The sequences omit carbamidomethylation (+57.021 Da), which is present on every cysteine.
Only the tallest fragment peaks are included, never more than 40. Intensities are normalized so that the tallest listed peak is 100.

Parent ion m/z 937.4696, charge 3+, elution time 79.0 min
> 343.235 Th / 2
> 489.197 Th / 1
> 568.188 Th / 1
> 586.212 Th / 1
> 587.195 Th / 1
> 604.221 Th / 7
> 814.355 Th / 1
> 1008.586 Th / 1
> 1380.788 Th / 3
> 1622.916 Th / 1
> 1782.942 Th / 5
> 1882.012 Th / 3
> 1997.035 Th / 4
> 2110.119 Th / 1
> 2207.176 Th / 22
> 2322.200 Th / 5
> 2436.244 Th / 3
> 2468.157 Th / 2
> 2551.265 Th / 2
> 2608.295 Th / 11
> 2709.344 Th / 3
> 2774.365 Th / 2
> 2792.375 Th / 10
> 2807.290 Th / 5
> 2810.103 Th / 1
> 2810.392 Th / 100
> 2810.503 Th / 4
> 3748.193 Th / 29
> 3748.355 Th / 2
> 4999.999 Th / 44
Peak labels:
y3 +PVK: 343.235
y10: 1008.586
y14: 1380.788
y16 +EI: 1622.916
y17 +C: 1782.942
y18 +V: 1882.012
y19 +D: 1997.035
y20 +L: 2110.119
y21 +P: 2207.176
y22 +D: 2322.200
y23 +N: 2436.244
y24 +D: 2551.265
y25 +G: 2608.295
y26 +T: 2709.344
b5: 489.197
b6 +D: 604.221
b8 +PL: 814.355
b24: 2468.157
b6-H2O: 586.212
b6-NH3: 587.195
parent: 2810.392
Candidates, best first:
#1 TTGDNDPLDVCEIGTTLHATGSIVPVK - toss-up, 50%
#2 TTGDNDPIDVCEIGTTLHATGSVIPVK - toss-up, 50%
More than one peptide fits the precursor and some of the fragments.

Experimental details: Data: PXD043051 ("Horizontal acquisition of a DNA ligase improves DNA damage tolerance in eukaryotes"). The sample under study is from Adineta vaga. The sample: material: whole animal soluble protein extract. Enzyme: trypsin. The instrument in this experiment was timsTOF Pro.